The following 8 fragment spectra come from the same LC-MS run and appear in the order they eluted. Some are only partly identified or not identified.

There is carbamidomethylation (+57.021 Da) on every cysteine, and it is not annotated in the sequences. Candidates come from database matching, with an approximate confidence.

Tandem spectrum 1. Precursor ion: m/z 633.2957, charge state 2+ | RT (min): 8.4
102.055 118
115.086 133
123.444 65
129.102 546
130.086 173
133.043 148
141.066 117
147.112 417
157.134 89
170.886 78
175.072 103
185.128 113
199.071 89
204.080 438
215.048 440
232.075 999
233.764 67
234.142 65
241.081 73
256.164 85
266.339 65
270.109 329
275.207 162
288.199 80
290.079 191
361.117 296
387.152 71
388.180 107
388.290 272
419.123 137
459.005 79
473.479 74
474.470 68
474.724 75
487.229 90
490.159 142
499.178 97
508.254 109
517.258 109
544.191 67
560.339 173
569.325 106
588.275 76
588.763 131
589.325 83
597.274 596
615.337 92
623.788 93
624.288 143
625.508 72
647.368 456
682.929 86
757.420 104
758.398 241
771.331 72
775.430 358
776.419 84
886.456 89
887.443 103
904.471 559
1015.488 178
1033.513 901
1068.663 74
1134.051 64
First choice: unknown
Neutral mass: 1264.577 Da

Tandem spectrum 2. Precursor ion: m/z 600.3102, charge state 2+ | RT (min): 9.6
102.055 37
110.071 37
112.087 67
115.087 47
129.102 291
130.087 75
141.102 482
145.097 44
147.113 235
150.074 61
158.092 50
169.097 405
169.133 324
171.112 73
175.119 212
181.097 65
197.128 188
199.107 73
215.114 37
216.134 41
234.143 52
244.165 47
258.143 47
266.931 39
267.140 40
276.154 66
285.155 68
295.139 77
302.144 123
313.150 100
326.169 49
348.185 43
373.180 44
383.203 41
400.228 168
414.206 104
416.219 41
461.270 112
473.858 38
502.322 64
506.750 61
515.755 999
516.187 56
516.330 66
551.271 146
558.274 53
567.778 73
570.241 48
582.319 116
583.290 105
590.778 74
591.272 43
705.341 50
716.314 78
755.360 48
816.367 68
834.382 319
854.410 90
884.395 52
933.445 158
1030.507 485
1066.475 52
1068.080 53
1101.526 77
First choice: none found
Neutral mass: 1198.606 Da

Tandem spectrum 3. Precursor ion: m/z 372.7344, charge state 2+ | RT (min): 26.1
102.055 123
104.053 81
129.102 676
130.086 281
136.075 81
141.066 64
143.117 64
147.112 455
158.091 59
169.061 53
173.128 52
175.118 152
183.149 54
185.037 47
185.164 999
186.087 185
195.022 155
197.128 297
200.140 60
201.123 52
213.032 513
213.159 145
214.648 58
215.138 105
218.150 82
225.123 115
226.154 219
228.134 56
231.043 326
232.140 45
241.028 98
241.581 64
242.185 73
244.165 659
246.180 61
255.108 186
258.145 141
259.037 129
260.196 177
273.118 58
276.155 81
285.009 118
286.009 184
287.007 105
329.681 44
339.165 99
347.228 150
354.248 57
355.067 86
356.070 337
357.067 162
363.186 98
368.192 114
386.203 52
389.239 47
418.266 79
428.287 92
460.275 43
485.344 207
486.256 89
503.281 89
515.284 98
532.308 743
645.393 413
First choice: VINASLK (98%)
Modified residues: none
Intensity explained: 44%
Backbone bonds with an ion: 6 of 6
Source protein: NPH3 domain-containing protein (AXG93_2931s1370, A0A176VVR2)
Neutral mass: 743.454 Da
Residues the ladder does not order: none
Fragment annotation: y1-H2O 129.10, y1-NH3 130.09, y1 147.11, a2 185.16, y4-NH3^2 201.12, b2 213.16, y2-H2O 242.19, int. NAS-H2O 255.11, y5-NH3^2 258.15, y2 260.20, int. NAS 273.12, y3 347.23, int. INAS 386.20, y4 418.27, y5-NH3 515.28, y5 532.31, y6 645.39

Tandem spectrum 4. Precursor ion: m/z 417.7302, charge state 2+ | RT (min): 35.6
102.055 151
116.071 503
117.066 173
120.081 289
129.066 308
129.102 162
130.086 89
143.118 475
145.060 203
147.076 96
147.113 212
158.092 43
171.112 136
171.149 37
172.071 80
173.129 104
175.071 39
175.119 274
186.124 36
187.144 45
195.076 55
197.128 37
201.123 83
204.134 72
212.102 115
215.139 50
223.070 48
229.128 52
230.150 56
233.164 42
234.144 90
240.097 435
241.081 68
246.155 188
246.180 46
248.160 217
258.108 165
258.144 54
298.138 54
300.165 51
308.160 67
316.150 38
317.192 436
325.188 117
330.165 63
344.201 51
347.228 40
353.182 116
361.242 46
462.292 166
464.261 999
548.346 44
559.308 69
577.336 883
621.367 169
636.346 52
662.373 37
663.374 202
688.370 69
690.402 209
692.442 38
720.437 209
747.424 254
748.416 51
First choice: SGLDTLTK (98%)
Modified residues: none
Intensity explained: 19%
Backbone bonds with an ion: 7 of 7
Neutral mass: 833.446 Da
Residues the ladder does not order: none
Fragment annotation: a2 117.07, y1-H2O 129.10, y1-NH3 130.09, b2 145.06, y1 147.11, a3 230.15, y2 248.16, b3 258.14, y3 361.24, y4 462.29, y5-H2O 559.31, y6 690.40, y7 747.42

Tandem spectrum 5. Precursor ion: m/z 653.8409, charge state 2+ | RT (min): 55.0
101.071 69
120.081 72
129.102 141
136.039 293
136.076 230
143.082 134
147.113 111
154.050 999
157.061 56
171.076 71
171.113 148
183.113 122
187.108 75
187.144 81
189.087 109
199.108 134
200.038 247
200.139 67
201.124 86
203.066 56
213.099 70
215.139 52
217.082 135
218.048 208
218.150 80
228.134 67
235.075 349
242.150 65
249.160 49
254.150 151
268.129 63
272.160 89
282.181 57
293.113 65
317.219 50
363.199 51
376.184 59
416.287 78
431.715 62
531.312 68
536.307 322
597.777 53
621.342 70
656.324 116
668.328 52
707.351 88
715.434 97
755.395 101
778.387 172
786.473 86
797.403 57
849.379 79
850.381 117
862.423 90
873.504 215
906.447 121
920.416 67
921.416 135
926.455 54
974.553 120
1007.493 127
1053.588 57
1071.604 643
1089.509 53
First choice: VSLTQACALSTR (90%)
Modified residues: only the fixed ones
Intensity explained: 9%
Backbone bonds with an ion: 6 of 11
Source protein: Gfo/Idh/MocA-like oxidoreductase N-terminal domain-containing protein (AXG93_673s1390, A0A176WKX9)
Neutral mass: 1305.667 Da
Residues the ladder does not order: V1-S2, C7-L9, S10-R12
Fragment annotation: Imm-Q 101.07, b2 187.11, b3-H2O 282.18, y3 363.20, y6 707.35, y7 778.39, y8 906.45, y9 1007.49
Likely also present: SM[+15.9949]PTSAALDVVAK [z=2] - y1 147.11, y2 218.15, b2 235.08, y3 317.22, y4 416.29, y5 531.31, y7 715.43, y8 786.47, y9 873.50, y10 974.55, y11 1071.60

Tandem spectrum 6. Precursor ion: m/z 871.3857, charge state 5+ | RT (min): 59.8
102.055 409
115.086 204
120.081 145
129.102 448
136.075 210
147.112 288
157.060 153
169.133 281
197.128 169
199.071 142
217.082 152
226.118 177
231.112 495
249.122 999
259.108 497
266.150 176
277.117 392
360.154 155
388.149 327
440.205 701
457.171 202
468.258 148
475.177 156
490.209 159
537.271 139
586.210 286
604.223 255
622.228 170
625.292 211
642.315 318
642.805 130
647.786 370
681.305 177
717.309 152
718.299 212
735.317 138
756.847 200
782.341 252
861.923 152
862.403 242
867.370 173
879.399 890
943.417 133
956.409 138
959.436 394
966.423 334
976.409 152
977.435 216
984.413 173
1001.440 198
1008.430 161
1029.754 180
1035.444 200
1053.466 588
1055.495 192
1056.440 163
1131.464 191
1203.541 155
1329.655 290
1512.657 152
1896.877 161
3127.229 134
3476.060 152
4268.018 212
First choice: not identified
Neutral mass: 4351.892 Da

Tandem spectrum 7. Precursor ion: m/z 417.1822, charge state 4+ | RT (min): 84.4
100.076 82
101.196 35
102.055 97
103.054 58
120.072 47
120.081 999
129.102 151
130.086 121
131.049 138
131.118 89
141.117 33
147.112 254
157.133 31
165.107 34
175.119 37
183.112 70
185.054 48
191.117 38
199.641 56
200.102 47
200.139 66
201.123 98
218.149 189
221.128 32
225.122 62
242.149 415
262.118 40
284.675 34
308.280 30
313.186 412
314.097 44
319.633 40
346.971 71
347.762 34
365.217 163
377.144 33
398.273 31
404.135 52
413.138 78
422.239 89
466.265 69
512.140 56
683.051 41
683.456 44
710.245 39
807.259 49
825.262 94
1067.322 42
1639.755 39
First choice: not identified
Neutral mass: 1664.700 Da

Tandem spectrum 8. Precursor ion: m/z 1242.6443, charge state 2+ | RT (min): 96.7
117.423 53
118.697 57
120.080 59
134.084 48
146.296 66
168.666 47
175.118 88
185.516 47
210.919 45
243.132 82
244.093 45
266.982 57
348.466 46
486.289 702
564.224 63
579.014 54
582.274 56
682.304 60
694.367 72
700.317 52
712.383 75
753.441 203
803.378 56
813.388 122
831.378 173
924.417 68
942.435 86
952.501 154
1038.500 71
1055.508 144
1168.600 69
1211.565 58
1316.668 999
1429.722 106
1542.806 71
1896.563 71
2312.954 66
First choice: ELLENLDDLLPSDYTPAVPLEK (90%)
Modified residues: none
Intensity explained: 59%
Backbone bonds with an ion: 6 of 21
Neutral mass: 2483.274 Da
Residues the ladder does not order: E1-L2, L3-L6, P11-T15, P16-V18, P19-K22
Fragment annotation: b2 243.13, int. EN 244.09, y4 486.29, int. PSDYT 564.22, b5-NH3 582.27, b6-H2O 694.37, b6 712.38, y7 753.44, b8-H2O 924.42, b8 942.44, b9-NH3 1038.50, b10 1168.60, y12 1316.67

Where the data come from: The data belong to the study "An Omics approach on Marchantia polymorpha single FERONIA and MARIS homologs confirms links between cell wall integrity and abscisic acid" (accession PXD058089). Sample source (organism): Marchantia polymorpha. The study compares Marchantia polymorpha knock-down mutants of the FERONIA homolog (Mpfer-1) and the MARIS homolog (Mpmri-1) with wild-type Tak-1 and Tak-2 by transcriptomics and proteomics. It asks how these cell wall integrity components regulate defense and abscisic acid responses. Sample conditions: run type: fraction series; material: thallus with rhizoids; pooled conditions: Tak-1, Tak-2, Mpfer-1, Mpmri-1; extract: strong cation exchange fractionation; fraction: SCX fraction 5. Enzyme used for proteolysis: trypsin. Mass spectrometer Q Exactive Plus, fragmentation HCD.